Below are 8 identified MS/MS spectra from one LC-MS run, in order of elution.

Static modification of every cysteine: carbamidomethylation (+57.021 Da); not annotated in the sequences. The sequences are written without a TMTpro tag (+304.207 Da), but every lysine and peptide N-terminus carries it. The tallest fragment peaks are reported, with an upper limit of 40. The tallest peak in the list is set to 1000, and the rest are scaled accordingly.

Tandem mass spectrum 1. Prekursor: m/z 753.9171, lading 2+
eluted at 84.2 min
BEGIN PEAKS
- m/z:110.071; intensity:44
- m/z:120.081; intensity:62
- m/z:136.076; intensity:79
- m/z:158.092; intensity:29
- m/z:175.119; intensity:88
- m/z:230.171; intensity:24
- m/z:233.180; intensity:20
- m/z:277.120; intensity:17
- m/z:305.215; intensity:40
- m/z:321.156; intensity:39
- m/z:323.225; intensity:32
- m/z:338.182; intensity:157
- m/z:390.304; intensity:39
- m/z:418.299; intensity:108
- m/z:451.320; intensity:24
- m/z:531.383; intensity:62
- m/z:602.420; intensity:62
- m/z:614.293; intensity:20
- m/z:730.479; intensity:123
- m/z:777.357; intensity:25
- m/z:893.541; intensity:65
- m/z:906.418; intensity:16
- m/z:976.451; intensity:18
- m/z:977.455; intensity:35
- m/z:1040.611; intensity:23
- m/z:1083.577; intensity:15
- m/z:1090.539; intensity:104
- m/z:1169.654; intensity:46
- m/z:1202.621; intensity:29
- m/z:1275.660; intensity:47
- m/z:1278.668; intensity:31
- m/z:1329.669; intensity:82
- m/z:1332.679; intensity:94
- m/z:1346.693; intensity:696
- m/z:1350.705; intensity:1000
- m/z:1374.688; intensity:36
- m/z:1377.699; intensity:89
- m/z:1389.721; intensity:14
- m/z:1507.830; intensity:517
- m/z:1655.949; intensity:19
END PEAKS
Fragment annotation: 120.08 is imm(F), 136.08 is imm(Y), 158.09 is y(1)-NH3, 175.12 is y(1), 305.22 is intact tag, 321.16 is y(2)-NH3, 338.18 is y(2), 390.30 is a(1), 418.30 is b(1), 531.38 is b(2), 602.42 is b(3), 614.29 is y(4), 730.48 is b(4), 777.36 is y(5), 893.54 is b(5), 976.45 is y(7), 1040.61 is b(6), 1169.65 is b(7)
Peptide call: LLAQYFEYR
Est. probability: 0.99
Mods: only the fixed ones
Molecular formula: C66[13C]7H108N14[15N]2O18

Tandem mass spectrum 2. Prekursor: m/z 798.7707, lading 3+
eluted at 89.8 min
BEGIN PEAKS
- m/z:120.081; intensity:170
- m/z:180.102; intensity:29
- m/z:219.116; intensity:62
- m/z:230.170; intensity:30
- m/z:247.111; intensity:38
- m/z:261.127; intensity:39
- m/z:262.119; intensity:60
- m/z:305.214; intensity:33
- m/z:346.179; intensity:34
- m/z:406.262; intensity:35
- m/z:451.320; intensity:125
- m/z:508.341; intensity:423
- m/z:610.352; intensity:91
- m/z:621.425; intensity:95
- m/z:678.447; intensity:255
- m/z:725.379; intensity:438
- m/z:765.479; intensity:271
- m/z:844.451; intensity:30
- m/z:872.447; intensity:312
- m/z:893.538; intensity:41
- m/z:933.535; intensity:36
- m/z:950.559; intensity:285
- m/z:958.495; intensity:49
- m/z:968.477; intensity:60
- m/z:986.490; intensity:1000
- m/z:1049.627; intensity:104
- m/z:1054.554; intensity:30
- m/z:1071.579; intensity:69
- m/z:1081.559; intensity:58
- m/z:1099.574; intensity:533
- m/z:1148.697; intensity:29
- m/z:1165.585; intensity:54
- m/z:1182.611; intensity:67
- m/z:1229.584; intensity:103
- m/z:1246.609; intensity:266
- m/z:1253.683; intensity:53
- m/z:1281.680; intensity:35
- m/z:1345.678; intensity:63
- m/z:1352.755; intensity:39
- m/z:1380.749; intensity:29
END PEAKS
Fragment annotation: 120.08 is imm(F), 219.12 is int(M(ox)V-CO), 247.11 is int(M(ox)V), 261.13 is int(IM(ox)), 262.12 is int(FN), 305.21 is intact tag, 346.18 is int(M(ox)VV), 406.26 is b(1), 451.32 is y(1), 508.34 is y(2), 610.35 is b(3), 621.43 is y(3), 678.45 is y(4), 725.38 is b(4), 765.48 is y(5), 844.45 is a(5), 872.45 is b(5), 893.54 is y(6), 933.54 is y(7)-NH3, 950.56 is y(7), 958.50 is a(6), 968.48 is b(6)-H2O, 986.49 is b(6), 1049.63 is y(8), 1071.58 is a(7), 1081.56 is b(7)-H2O, 1099.57 is b(7), 1148.70 is y(9), 1182.61 is b(8)-CH4SO, 1229.58 is b(8)-NH3, 1246.61 is b(8), 1281.68 is b(9)-CH4SO, 1345.68 is b(9), 1380.75 is b(10)-CH4SO
Peptide call: TGFDFNIM(ox)VVGQSGLGK
Est. probability: 0.99
Mods: oxidation on M8
Molecular formula: C95[13C]14H174N22[15N]4O31S

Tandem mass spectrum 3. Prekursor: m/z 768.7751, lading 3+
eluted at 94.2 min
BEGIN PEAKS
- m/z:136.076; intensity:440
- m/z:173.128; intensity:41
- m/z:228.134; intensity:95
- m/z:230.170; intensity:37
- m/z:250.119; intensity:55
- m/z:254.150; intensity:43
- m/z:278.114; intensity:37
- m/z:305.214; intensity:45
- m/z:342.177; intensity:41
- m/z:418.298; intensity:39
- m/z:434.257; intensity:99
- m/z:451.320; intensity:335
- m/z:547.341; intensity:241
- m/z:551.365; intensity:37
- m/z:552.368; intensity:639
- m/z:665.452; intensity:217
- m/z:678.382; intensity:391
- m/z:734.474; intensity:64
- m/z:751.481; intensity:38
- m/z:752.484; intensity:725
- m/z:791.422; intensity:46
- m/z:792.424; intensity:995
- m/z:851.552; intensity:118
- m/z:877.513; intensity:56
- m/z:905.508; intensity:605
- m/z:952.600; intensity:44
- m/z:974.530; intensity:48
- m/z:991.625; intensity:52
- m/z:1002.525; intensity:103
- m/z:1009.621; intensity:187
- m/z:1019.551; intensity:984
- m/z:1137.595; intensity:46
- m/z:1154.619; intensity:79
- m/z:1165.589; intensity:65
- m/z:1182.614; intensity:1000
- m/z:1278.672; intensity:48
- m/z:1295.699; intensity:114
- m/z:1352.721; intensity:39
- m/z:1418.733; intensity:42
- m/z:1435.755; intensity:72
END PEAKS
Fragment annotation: 136.08 is imm(Y), 228.13 is int(NL), 250.12 is int(NY-CO), 278.11 is int(NY), 305.21 is intact tag, 342.18 is int(NLN), 434.26 is b(1), 451.32 is y(1), 547.34 is b(2), 552.37 is y(2), 665.45 is y(3), 678.38 is b(3), 734.47 is y(4)-H2O, 752.48 is y(4), 792.42 is b(4), 851.55 is y(5), 877.51 is a(5), 905.51 is b(5), 952.60 is y(6), 1002.53 is b(6)-NH3, 1009.62 is y(7), 1019.55 is b(6), 1154.62 is a(7), 1165.59 is b(7)-NH3, 1182.61 is b(7), 1278.67 is b(8)-NH3, 1295.70 is b(8), 1352.72 is b(9), 1435.76 is b(10)-H2O
Peptide call: ELMNLNYLGTVSLTK
Est. probability: 0.99
Mods: only the fixed ones
Molecular formula: C91[13C]14H176N20[15N]4O30S

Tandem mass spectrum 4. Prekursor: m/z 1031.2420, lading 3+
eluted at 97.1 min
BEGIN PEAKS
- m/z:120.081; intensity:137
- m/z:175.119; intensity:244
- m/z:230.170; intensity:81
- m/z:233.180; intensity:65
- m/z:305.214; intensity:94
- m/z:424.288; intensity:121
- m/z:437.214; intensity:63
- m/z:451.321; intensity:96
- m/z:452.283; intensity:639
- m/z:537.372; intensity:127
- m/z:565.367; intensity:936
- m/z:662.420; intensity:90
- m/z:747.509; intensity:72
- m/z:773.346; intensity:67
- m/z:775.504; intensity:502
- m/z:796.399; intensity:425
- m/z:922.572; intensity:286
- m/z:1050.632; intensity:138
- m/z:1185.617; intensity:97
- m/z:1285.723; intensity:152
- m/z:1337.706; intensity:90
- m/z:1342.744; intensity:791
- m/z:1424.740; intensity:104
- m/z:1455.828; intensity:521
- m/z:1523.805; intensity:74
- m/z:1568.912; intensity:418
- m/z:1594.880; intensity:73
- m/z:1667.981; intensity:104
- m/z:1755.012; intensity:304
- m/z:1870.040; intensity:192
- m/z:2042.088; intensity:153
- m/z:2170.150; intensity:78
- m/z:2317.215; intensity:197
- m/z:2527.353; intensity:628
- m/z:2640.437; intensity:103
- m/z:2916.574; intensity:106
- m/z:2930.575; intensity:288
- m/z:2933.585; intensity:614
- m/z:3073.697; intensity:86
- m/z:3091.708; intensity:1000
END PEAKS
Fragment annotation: 120.08 is imm(F), 175.12 is y(1), 305.21 is intact tag, 424.29 is a(1), 437.21 is y(3), 452.28 is b(1), 537.37 is a(2), 565.37 is b(2), 662.42 is b(3), 747.51 is a(4), 775.50 is b(4), 796.40 is y(6), 922.57 is b(5), 1050.63 is b(6), 1285.72 is y(8), 1337.71 is b(9), 1342.74 is y(9), 1424.74 is b(10), 1455.83 is y(10), 1523.81 is b(11), 1568.91 is y(11), 1667.98 is y(12), 1755.01 is y(13), 1870.04 is y(14), 2042.09 is y(16), 2170.15 is y(17), 2317.22 is y(18), 2527.35 is y(20), 2640.44 is y(21), 3091.71 is prec
Peptide call: FIPIFQGDDSVIIGGKPYVFDR
Est. probability: 0.99
Mods: only the fixed ones
Molecular formula: C134[13C]14H225N29[15N]4O38

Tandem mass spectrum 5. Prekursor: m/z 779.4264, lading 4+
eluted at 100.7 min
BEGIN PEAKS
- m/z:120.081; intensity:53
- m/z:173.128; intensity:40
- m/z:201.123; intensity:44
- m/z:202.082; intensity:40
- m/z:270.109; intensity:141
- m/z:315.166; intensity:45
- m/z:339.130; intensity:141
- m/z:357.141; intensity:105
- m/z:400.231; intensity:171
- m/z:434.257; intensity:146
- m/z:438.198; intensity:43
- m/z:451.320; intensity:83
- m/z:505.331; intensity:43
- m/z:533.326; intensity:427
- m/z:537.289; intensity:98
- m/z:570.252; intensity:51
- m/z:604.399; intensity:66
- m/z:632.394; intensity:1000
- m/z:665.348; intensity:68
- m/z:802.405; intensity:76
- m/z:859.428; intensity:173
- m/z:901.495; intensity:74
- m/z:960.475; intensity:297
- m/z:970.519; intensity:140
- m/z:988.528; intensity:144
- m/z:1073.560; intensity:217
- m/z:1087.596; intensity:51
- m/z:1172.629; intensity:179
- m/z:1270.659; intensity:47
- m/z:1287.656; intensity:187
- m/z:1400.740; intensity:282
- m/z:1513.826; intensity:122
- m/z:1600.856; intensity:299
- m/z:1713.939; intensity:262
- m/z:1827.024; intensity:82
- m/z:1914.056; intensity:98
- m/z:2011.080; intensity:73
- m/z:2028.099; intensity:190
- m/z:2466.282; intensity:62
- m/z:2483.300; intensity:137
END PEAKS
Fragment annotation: 173.13 is int(SL-CO), 201.12 is int(SL), 202.08 is int(NS), 270.11 is int(PGD), 315.17 is int(NSL), 357.14 is int(PGDS), 400.23 is y(3), 434.26 is b(1), 505.33 is a(2), 533.33 is b(2), 537.29 is y(4), 570.25 is int(PGDSVN), 604.40 is a(3), 632.39 is b(3), 665.35 is y(5), 802.41 is y(6), 859.43 is y(7), 901.50 is b(6), 960.48 is y(8), 970.52 is b(7)-H2O, 988.53 is b(7), 1073.56 is y(9), 1087.60 is b(8), 1172.63 is y(10), 1270.66 is b(10)-H2O, 1287.66 is y(11), 1400.74 is y(12), 1513.83 is y(13), 1600.86 is y(14), 1713.94 is y(15), 1827.02 is y(16), 1914.06 is y(17), 2011.08 is y(18)-NH3, 2028.10 is y(18), 2466.28 is y(23)-NH3, 2483.30 is y(23)
Peptide call: EVVPGDSVNSLLSILDVITGHQHPQR
Est. probability: 0.99
Mods: only the fixed ones
Molecular formula: C130[13C]7H225N37[15N]2O43

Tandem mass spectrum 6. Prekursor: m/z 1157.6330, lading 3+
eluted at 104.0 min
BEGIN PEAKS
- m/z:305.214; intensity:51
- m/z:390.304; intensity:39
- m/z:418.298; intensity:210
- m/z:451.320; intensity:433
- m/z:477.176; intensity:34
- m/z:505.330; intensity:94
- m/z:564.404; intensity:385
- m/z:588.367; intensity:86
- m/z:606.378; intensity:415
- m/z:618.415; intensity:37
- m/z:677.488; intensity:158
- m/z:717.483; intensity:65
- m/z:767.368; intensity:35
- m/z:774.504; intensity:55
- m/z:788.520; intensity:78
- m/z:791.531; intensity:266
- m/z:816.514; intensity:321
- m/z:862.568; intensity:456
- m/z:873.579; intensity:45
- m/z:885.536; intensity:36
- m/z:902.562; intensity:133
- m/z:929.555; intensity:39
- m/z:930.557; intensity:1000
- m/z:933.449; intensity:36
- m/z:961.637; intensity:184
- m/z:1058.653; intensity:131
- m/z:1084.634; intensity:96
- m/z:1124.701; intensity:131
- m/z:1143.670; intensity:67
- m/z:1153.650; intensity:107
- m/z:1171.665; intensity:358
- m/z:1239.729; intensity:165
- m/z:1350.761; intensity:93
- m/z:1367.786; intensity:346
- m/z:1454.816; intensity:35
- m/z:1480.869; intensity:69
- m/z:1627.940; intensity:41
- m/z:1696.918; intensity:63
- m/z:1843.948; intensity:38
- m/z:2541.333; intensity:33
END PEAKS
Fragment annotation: 305.21 is intact tag, 390.30 is a(1), 418.30 is b(1), 451.32 is y(1), 477.18 is int(SNQM(ox)), 505.33 is b(2), 564.40 is y(2), 588.37 is b(3)-H2O, 606.38 is b(3), 677.49 is y(3), 774.50 is y(4)-NH3, 788.52 is a(5), 791.53 is y(4), 816.51 is b(5), 862.57 is y(5), 902.56 is a(6), 930.56 is b(6), 961.64 is y(6), 1084.63 is b(8), 1124.70 is y(7), 1143.67 is a(9), 1153.65 is b(9)-H2O, 1171.67 is b(9), 1239.73 is y(8), 1350.76 is b(11)-NH3, 1367.79 is b(11), 1454.82 is b(12), 1480.87 is y(10), 1627.94 is y(11), 1696.92 is b(14), 1843.95 is b(15), 2541.33 is y(20)
Peptide call: ISTPLNPGSPVSNQM(ox)FIQDYVANLLK
Est. probability: 0.99
Mods: oxidation on M15
Molecular formula: C144[13C]14H254N34[15N]4O46S

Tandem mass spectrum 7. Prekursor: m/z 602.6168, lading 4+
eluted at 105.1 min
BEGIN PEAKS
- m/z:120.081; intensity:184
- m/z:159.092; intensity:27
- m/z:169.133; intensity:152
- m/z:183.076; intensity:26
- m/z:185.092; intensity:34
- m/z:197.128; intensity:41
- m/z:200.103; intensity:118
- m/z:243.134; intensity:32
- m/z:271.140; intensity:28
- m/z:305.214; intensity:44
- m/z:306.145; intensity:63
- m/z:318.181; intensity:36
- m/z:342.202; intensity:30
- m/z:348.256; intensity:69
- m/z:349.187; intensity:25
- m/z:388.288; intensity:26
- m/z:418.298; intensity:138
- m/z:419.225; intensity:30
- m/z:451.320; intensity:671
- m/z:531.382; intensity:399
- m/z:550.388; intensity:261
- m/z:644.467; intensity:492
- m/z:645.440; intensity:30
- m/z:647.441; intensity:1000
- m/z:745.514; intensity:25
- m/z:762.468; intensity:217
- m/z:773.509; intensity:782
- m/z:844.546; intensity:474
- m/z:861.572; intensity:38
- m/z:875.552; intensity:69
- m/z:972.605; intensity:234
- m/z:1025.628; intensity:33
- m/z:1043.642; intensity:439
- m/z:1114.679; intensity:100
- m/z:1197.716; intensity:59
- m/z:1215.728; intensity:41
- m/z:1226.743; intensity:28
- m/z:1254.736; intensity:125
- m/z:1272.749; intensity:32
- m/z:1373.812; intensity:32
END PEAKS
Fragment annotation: 120.08 is imm(F), 169.13 is int(PV-CO), 197.13 is int(PV), 200.10 is int(AQ), 243.13 is int(LE), 271.14 is int(AQA), 305.21 is intact tag, 306.15 is int(TGF), 318.18 is int(GFL), 342.20 is int(LLD), 418.30 is b(1), 451.32 is y(1), 531.38 is b(2), 550.39 is y(2), 644.47 is b(3), 647.44 is y(3), 745.51 is a(4), 762.47 is y(4), 773.51 is b(4), 844.55 is b(5), 875.55 is y(5), 972.61 is b(6), 1025.63 is b(7)-H2O, 1043.64 is b(7), 1114.68 is b(8), 1197.72 is b(9)-H2O, 1215.73 is b(9), 1254.74 is b(10)-H2O, 1272.75 is b(10)
Peptide call: LLLEAQAATGFLLDPVK
Est. probability: 0.99
Mods: only the fixed ones
Molecular formula: C100[13C]14H189N21[15N]4O30

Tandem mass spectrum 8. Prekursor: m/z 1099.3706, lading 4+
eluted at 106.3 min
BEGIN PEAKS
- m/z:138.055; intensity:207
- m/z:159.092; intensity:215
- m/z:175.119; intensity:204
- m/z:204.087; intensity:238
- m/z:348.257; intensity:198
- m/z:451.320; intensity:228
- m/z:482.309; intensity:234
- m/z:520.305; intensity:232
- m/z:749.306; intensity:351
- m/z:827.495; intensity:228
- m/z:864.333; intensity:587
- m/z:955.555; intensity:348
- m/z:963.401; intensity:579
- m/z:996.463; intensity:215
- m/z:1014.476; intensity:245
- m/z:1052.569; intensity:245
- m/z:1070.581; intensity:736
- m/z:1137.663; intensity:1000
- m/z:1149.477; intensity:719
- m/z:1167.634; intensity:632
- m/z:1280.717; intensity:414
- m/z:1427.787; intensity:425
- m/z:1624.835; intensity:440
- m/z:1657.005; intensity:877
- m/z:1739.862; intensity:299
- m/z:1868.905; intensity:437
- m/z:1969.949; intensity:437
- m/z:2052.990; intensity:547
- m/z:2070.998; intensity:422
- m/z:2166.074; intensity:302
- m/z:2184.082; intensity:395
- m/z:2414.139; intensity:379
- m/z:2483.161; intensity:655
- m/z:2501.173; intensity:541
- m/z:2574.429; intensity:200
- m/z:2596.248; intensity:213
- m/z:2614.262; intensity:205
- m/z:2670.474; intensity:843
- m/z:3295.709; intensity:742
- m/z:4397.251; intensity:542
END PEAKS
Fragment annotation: 175.12 is y(1), 482.31 is y(4), 520.31 is b(2), 827.50 is b(5), 955.56 is b(6), 1052.57 is b(7)-H2O, 1070.58 is b(7), 1137.66 is y(11), 1167.63 is b(8), 1280.72 is b(9), 1427.79 is b(10), 1657.01 is y(16), 2670.47 is y(27)
Peptide call: NTPPLQDPLFLAIPPPVSSSSSTSPPLLVPLSSVATPPLR
Est. probability: 0.90
Mods: only the fixed ones
Molecular formula: C196[13C]7H330N46[15N]2O59

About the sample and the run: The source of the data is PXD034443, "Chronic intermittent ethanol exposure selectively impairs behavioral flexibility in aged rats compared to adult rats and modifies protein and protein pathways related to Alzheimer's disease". Species: Rattus norvegicus. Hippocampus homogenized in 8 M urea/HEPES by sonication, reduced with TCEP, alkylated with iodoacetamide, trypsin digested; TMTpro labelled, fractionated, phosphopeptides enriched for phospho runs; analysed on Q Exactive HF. The digesting enzyme was trypsin. Instrument: Q Exactive HF.